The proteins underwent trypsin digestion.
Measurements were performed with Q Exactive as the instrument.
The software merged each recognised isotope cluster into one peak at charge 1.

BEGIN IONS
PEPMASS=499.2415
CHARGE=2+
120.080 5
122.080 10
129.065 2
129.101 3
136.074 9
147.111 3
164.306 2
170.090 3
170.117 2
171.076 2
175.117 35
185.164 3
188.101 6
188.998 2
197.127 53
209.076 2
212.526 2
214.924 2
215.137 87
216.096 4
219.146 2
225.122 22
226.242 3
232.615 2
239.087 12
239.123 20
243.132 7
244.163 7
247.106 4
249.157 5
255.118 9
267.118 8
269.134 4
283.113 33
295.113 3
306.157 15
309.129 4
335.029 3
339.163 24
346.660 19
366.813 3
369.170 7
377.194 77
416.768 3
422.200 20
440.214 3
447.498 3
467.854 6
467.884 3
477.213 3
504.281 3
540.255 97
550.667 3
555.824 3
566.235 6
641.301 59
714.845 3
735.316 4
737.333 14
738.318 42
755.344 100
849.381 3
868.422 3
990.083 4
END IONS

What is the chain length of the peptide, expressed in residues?
8 residues in total.

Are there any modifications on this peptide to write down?
No modification to report.

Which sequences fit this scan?
ELNTYAMR
Confidence in the match: 99%

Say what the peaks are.
immonium Y at 136.074, y1 at 175.117, internal-NT-CO at 188.101, a2 at 215.137, internal-NT at 216.096, b2-H2O at 225.122, b2 at 243.132, y2 at 306.157, b3-H2O at 339.163, y6-H2O++ at 369.170, y3 at 377.194, b4-H2O at 440.214, y4 at 540.255, y5 at 641.301, y6-H2O at 737.333, y6-NH3 at 738.318, y6 at 755.344, y7 at 868.422

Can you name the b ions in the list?
b2.

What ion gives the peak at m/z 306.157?
That peak, m/z 306.157, is y2: the last 2 residues (MR), charge 1+.

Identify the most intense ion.
m/z 755.344 is identified as y6, representing the last 6 residues (NTYAMR), charge 1+.